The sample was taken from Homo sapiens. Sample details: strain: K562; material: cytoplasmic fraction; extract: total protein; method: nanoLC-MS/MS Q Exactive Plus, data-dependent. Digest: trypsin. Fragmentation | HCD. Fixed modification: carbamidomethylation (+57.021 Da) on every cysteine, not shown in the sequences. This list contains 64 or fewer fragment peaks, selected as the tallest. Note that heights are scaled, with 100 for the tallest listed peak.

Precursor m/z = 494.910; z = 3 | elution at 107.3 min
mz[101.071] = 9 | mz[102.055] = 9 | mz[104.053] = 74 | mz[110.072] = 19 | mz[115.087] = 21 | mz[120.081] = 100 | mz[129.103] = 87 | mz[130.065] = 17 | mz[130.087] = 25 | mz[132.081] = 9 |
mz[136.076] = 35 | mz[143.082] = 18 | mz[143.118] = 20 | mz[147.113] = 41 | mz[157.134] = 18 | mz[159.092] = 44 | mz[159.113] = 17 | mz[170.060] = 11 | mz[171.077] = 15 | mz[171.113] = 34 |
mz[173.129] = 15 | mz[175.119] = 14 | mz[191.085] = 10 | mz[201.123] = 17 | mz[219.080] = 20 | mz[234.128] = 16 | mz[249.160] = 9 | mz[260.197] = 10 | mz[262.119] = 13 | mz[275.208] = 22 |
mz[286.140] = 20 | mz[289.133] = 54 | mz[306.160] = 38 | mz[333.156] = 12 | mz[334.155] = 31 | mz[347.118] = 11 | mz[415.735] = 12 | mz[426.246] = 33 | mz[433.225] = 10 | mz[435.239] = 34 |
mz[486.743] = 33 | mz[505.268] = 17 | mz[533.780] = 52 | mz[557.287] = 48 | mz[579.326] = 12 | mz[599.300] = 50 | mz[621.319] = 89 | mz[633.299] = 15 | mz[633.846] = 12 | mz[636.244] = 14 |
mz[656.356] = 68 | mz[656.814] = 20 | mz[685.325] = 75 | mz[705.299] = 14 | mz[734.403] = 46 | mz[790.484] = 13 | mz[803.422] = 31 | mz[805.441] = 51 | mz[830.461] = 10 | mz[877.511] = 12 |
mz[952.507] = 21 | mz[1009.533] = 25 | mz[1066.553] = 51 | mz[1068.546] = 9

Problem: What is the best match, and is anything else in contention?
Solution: IGDMGGFAIWCKK
Assignment confidence: probable
Runners-up: none close

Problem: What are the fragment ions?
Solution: {"Imm-M": 104.053, "Imm-F": 120.081, "y1-H2O": 129.103, "y1-NH3": 130.087, "a2": 143.118, "y1": 147.113, "Imm-W": 159.092, "b2": 171.113, "int(GGF)": 262.119, "y2": 275.208, "b3": 286.140, "int(CK)": 289.133, "int(GGFA)": 333.156, "int(WC)": 347.118, "y3": 435.239, "y8(2+)": 505.268, "y9(2+)": 533.780, "y10(2+)": 599.300, "y4": 621.319, "y11(2+)": 656.814, "y12(2+)": 685.325, "y5": 734.403, "y6": 805.441, "y7": 952.507, "y8": 1009.533, "y9": 1066.553}

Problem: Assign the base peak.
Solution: The signal at m/z 120.081 is annotated Imm-F: the immonium ion of phenylalanine.